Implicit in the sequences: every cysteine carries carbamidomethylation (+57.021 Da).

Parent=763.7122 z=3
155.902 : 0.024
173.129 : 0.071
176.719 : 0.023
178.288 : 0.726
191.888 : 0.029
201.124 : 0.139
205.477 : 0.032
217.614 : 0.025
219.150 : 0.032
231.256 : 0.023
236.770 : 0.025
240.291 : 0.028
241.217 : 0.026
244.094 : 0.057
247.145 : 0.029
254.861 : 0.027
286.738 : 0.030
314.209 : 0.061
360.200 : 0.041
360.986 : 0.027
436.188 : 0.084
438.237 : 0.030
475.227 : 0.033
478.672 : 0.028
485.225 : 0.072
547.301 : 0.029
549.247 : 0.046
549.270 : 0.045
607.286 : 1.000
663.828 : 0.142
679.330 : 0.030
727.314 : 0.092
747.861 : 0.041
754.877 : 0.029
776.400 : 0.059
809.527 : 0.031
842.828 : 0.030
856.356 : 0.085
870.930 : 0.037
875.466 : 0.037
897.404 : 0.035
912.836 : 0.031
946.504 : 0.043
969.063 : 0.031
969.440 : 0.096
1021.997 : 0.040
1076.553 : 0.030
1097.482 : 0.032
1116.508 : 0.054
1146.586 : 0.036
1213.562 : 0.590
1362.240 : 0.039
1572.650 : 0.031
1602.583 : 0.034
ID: FVPMFGMYGLAEAVNLLCEK - 90%
Modifications: only the fixed ones | Elemental formula: C105H161N23O28S3 | Mass error: +4.5 ppm | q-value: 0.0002 | Protein match: Uncharacterized protein YjjI (yjjI, P37342) | Position in protein: 313-332 | Neutral mass: 2288.115 Da | Order not fixed by the main ion series: F1-V2, P3-G6, M7-L10, A11-E12, N15-L16, C18-K20
Peak identities:
  219.150 a2
  247.145 b2
  436.188 y3
  438.237 y7^2
  549.270 y4
  679.330 b6
  776.400 y6
  875.466 y7
  946.504 y8
  1021.997 y18^2
  1146.586 y10

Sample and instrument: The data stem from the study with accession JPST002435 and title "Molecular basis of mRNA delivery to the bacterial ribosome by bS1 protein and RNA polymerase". Sampled organism(s): Escherichia coli. Conditions of this sample: fraction: peptide SEC fraction 6. Digest: trypsin. Fragmentation by HCD; spectra measured on Orbitrap Fusion Lumos.